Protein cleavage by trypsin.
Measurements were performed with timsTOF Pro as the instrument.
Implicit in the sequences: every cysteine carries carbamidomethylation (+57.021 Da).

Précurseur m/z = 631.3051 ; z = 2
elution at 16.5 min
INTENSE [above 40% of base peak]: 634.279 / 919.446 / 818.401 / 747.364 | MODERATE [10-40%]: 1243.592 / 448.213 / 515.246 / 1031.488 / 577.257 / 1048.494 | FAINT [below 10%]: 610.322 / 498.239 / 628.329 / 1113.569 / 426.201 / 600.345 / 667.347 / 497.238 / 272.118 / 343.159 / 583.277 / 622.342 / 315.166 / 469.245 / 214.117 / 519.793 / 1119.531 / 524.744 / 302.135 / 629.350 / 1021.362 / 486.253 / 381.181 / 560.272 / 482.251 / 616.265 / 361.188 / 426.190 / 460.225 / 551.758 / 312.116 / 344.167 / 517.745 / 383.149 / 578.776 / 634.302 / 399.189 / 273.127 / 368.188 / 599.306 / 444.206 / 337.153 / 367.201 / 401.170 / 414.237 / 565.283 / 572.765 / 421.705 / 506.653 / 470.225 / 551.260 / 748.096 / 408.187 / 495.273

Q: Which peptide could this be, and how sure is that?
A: AAAETALGESDAR, probability 99%

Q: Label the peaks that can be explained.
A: 634.279 [y6], 919.446 [y9], 818.401 [y8], 747.364 [y7], 448.213 [y4], 515.246 [b6], 577.257 [y5], 1048.494 [y10], 610.322 [b7-H2O], 628.329 [b7], 426.201 [b5-H2O], 667.347 [b8-H2O], 497.238 [b6-H2O], 343.159 [b4], 315.166 [a4], 214.117 [b3], 1119.531 [y11], 524.744 [y10^2], 302.135 [internal-AET], 560.272 [y11^2], 616.265 [y6-H2O], 361.188 [y3], 460.225 [y9^2], 551.758 [y11-NH3^2], 444.206 [b5], 551.260 [y11-H2O^2]

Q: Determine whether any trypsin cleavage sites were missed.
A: Zero.